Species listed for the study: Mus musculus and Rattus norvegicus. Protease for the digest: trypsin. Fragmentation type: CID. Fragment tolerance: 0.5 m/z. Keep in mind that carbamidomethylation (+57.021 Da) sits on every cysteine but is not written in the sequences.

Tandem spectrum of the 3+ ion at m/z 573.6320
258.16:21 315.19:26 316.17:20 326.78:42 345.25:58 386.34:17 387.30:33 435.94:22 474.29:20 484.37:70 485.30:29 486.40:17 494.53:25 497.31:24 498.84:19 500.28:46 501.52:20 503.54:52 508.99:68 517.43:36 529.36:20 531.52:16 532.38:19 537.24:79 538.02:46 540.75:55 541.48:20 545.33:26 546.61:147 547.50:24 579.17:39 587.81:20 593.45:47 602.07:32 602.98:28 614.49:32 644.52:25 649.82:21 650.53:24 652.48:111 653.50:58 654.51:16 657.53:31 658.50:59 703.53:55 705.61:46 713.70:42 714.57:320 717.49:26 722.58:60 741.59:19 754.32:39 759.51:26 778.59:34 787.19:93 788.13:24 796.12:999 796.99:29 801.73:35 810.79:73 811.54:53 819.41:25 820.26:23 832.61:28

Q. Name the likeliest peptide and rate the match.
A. KYNRPVEEWLQEK, 99%

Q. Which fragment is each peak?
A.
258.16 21 ?
315.19 26 ?
316.17 20 ?
326.78 42 ?
345.25 58 ?
386.34 17 ?
387.30 33 ?
435.94 22 ?
474.29 20 ?
484.37 70 ?
485.30 29 ?
486.40 17 ?
494.53 25 ?
497.31 24 ?
498.84 19 ?
500.28 46 ?
501.52 20 ?
503.54 52 ?
508.99 68 ?
517.43 36 y4
529.36 20 ?
531.52 16 ?
532.38 19 ?
537.24 79 ?
538.02 46 ?
540.75 55 ?
541.48 20 ?
545.33 26 ?
546.61 147 ?
547.50 24 ?
579.17 39 ?
587.81 20 ?
593.45 47 ?
602.07 32 ?
602.98 28 ?
614.49 32 ?
644.52 25 ?
649.82 21 ?
650.53 24 ?
652.48 111 ?
653.50 58 ?
654.51 16 ?
657.53 31 ?
658.50 59 ?
703.53 55 ?
705.61 46 ?
713.70 42 ?
714.57 320 y11^2
717.49 26 ?
722.58 60 ?
741.59 19 ?
754.32 39 ?
759.51 26 ?
778.59 34 ?
787.19 93 b12^2 or y12-H2O^2
788.13 24 ?
796.12 999 y12^2
796.99 29 ?
801.73 35 ?
810.79 73 ?
811.54 53 ?
819.41 25 ?
820.26 23 ?
832.61 28 ?

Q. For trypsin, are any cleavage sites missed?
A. 1 altogether: after K1.

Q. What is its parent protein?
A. Neurexin-3 (Nrxn3, Q6P9K9, Mus musculus), residues 1223 to 1235; the same sequence is also encoded elsewhere (other genes: 2).

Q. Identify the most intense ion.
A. The ion observed at m/z 796.12 is y12^2. It represents the last 12 residues (YNRPVEEWLQEK), charge 2+.

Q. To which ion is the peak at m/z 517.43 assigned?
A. At m/z 517.43: y4, corresponding to the last 4 residues (LQEK), charge 1+.